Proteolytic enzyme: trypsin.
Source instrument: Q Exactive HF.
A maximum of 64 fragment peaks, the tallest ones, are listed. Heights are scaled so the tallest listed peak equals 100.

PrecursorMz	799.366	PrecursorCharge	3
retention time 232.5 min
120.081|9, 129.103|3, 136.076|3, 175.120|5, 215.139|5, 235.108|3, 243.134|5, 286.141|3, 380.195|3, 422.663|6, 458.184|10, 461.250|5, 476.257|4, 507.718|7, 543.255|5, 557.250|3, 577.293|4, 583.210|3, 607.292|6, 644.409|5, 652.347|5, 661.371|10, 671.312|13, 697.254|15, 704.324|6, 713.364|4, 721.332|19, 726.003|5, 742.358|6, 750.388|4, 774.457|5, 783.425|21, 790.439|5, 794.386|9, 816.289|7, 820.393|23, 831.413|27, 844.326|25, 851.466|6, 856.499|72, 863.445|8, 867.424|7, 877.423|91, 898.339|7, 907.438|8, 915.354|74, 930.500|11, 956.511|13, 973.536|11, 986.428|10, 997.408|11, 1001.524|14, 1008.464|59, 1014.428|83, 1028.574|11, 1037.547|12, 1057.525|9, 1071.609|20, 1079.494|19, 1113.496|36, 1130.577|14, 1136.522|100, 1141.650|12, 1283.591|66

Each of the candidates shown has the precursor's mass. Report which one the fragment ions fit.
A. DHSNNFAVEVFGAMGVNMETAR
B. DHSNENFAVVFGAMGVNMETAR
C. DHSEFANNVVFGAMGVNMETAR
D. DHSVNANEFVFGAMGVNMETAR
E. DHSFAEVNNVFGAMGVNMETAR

DHSNENFAVVFGAMGVNMETAR, choice B. Totals of matched b and y ions: 13 for A, 20 for B, 15 for C, 13 for D and 13 for E.

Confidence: firm, 99%
Annotated peaks:
* 175.120 = y1 +R
* 607.292 = y5
* 721.332 = y6 +N
* 820.393 = y7 +V
* 877.423 = y8 +G
* 1008.464 = y9 +M
* 1079.494 = y10 +A
* 1136.522 = y11 +G
* 1283.591 = y12 +F
* 907.438 = y17(2+)
* 583.210 = b5
* 697.254 = b6 +N
* 844.326 = b7 +F
* 422.663 = b7(2+)
* 915.354 = b8 +A
* 458.184 = b8(2+)
* 1014.428 = b9 +V
* 507.718 = b9(2+)
* 1113.496 = b10 +V
* 557.250 = b10(2+)
* 898.339 = b8-NH3
* 997.408 = b9-NH3
* 986.428 = a9
* 120.081 = immonium F